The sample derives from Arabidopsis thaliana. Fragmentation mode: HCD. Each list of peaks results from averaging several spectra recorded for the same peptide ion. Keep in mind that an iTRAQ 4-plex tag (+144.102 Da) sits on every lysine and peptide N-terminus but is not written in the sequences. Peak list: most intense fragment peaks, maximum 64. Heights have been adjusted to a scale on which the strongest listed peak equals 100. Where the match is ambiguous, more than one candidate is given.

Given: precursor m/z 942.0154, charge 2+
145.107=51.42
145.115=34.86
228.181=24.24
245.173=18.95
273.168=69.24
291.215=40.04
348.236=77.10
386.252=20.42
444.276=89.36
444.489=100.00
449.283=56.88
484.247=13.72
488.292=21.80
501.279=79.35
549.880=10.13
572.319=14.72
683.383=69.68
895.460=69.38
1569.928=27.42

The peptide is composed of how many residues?
14 residues.

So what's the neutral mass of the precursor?
1882.016 Da, i.e. (m/z − 1.00728) × 2.

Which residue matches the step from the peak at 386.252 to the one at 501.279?
A gap of 115.027 fits aspartate (D), residue mass 115.027.

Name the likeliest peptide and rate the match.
{"QLDASGKPDSFTGK": "99%"}

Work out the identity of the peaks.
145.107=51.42 whole tag
145.115=34.86 none
228.181=24.24 none
245.173=18.95 a1
273.168=69.24 b1
291.215=40.04 y1
348.236=77.10 y2
386.252=20.42 b2
444.276=89.36 none
444.489=100.00 none
449.283=56.88 y3
484.247=13.72 b3-NH3
488.292=21.80 ASGK internal
501.279=79.35 b3
549.880=10.13 none
572.319=14.72 b4
683.383=69.68 y5
895.460=69.38 y7
1569.928=27.42 none